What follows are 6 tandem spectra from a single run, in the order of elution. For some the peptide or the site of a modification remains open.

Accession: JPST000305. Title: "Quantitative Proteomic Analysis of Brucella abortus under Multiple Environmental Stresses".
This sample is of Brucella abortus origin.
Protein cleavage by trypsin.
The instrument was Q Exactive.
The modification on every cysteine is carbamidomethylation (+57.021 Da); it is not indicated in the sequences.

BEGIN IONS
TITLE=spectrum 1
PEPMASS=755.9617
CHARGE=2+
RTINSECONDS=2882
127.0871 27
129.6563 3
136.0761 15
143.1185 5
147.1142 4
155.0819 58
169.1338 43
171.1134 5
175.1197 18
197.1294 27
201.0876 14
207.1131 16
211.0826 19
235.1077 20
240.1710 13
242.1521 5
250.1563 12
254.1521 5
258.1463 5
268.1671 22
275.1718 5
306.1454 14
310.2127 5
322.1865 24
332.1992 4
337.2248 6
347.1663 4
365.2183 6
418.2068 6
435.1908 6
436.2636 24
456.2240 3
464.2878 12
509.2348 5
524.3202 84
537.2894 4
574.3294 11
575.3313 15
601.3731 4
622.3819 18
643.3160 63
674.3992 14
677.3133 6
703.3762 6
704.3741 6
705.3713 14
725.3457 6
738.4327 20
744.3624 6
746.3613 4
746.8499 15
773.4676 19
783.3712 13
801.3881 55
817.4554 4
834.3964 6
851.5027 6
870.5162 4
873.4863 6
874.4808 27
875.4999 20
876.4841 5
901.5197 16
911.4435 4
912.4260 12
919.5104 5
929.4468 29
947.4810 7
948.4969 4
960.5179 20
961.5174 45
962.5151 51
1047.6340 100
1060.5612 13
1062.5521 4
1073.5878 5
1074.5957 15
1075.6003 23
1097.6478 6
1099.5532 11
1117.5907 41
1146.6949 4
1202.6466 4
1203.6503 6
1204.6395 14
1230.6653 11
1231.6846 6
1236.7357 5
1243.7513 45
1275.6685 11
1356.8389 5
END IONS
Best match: GPLPVPVIHQVVQK
How sure: 0.99
Source protein: ClpA, ATP-dependent Clp protease, ATP-binding subunit ClpA (clpA, Q57CX0)
Peptide ends: one end was not made by the enzyme
Ions assigned:
m/z 1047.6340: y9
m/z 524.3202: y9++
m/z 155.0819: b2
m/z 1243.7513: y11
m/z 127.0871: a2
m/z 268.1671: b3
m/z 738.4327: y6
m/z 622.3819: y11++
m/z 575.3313: int. PVIHQ
m/z 674.3992: b13-NH3++
m/z 240.1710: a3
m/z 250.1563: b3-H2O
m/z 464.2878: b5
m/z 365.2183: b4
m/z 851.5027: y7
m/z 337.2248: a4
m/z 258.1463: y2-NH3
m/z 1236.7357: b12
m/z 310.2127: int. LPV
m/z 1356.8389: y12
m/z 275.1718: y2
m/z 1146.6949: y10
m/z 601.3731: y5
m/z 147.1142: y1

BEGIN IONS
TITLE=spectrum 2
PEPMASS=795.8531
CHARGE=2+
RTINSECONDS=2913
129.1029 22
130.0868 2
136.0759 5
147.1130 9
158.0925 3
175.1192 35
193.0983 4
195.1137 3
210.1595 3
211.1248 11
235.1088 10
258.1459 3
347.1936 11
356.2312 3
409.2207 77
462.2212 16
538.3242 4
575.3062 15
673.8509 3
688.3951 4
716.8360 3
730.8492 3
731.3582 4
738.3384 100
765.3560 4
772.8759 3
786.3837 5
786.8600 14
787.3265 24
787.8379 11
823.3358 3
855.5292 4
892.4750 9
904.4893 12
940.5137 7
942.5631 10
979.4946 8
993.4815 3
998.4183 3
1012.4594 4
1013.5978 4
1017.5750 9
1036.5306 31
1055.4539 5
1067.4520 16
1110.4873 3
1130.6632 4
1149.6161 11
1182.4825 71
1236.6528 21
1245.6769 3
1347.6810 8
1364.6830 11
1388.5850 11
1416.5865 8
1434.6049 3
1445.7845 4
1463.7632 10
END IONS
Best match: no peptide assigned

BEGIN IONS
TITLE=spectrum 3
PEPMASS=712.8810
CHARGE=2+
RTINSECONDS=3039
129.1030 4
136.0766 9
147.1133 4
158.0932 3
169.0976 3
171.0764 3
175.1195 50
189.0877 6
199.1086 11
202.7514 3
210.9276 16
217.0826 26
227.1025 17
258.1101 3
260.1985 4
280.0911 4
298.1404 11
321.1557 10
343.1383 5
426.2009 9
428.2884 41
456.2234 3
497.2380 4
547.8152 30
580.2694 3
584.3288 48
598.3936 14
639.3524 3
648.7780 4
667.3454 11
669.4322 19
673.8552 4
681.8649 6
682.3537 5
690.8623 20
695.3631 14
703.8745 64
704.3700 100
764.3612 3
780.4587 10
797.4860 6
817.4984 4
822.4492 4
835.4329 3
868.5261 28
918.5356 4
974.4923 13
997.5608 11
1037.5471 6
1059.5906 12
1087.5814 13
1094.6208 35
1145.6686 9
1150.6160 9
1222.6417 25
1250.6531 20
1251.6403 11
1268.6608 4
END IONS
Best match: QELNTGVPIIYR and a sodium ion in place of a proton (+21.982 Da), position not fixed by the fragments
How sure: 0.90
Source protein: 2,3-bisphosphoglycerate-dependent phosphoglycerate mutase (gpmA, Q576R3)
Ions assigned:
m/z 704.3700: precursor-NH3++
m/z 703.8745: precursor-H2O++
m/z 175.1195: y1
m/z 1222.6417: a11
m/z 1250.6531: b11
m/z 974.4923: b9
m/z 1087.5814: b10
m/z 1059.5906: a10
m/z 321.1557: y2-NH3
m/z 136.0766: immonium Y
m/z 1145.6686: y10
m/z 817.4984: y7
m/z 280.0911: b2
m/z 918.5356: y8
m/z 158.0932: y1-NH3
m/z 764.3612: b7

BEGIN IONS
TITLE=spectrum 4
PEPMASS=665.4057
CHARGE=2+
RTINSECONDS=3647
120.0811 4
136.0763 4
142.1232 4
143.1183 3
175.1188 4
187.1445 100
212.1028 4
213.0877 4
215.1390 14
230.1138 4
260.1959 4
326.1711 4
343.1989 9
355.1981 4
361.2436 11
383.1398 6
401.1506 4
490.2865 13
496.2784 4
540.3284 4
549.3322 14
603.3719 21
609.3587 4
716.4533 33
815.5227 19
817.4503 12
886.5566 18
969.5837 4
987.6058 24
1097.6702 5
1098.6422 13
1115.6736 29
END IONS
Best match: TIQTAVLIETLK
How sure: 0.99
Source protein: Adenosylhomocysteinase (ahcY, Q57AG3)
Peptide ends: one end was not made by the enzyme
Ions assigned:
m/z 187.1445: a2
m/z 716.4533: y6
m/z 1115.6736: y10
m/z 987.6058: y9
m/z 603.3719: y5
m/z 815.5227: y7
m/z 886.5566: y8
m/z 215.1390: b2
m/z 549.3322: y10-H2O++
m/z 490.2865: y4
m/z 1098.6422: y10-NH3
m/z 361.2436: y3
m/z 343.1989: b3
m/z 230.1138: int. QT
m/z 212.1028: int. QT-H2O
m/z 326.1711: b3-NH3
m/z 260.1959: y2

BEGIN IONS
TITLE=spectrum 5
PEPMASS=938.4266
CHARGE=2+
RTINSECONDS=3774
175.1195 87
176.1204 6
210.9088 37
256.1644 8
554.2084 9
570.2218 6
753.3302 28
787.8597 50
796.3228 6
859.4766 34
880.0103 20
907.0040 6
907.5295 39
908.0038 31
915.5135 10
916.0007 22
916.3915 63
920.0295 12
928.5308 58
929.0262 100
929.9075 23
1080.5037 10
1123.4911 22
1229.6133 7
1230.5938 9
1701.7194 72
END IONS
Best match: unknown

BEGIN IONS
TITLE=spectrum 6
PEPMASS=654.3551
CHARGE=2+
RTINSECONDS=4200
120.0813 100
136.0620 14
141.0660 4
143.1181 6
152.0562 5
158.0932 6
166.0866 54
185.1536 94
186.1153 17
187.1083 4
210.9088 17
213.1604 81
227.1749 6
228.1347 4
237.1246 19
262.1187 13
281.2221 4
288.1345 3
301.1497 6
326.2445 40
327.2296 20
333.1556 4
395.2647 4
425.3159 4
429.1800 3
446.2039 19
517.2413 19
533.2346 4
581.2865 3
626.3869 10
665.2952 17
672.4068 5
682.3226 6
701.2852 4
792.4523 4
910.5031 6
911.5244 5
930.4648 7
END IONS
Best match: VILVNSPSFNAF
How sure: 0.99
Source protein: Peptidase M48 domain-containing protein (BruAb1_0921, Q57DJ9)
Peptide ends: one end was not made by the enzyme
Ions assigned:
m/z 120.0813: immonium F
m/z 213.1604: b2
m/z 166.0866: y1
m/z 326.2445: b3
m/z 237.1246: y2
m/z 446.2039: int. PSFN
m/z 517.2413: int. PSFNA
m/z 665.2952: y6-NH3
m/z 262.1187: int. FN
m/z 626.3869: b6
m/z 682.3226: y6
m/z 301.1497: int. VNS
m/z 227.1749: int. IL
m/z 333.1556: y3-H2O
m/z 425.3159: b4